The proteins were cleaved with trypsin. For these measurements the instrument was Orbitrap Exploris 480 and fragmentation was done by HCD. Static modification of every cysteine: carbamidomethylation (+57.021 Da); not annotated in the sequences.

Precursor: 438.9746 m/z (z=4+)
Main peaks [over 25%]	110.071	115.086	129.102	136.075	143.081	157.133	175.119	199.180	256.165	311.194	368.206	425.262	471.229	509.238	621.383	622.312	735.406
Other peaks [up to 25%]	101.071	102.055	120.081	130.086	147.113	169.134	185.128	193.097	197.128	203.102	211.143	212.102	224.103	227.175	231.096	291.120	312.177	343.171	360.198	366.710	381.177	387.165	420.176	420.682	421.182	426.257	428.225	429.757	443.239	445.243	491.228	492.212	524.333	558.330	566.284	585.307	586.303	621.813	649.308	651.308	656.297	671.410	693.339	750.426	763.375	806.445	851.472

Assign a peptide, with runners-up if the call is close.
GREQPNGYTEPVLHR
Reliability: confident, 99%

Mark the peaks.
101.071: immonium Q
102.055: immonium E
110.071: immonium H
136.075: immonium Y
175.119: y1
311.194: y5^2
312.177: y2
343.171: b3
366.710: y6-H2O^2
425.262: y3
428.225: y11^3
471.229: b4
524.333: y4
621.383: y5
656.297: b12-NH3^2
750.426: y6
851.472: y7
Looks chimeric with: AALLQM(ox)SK [z=2] - b2 143.081, y1 147.113, b3 256.165, y3 381.177, y4 509.238, y6 735.406, y7 806.445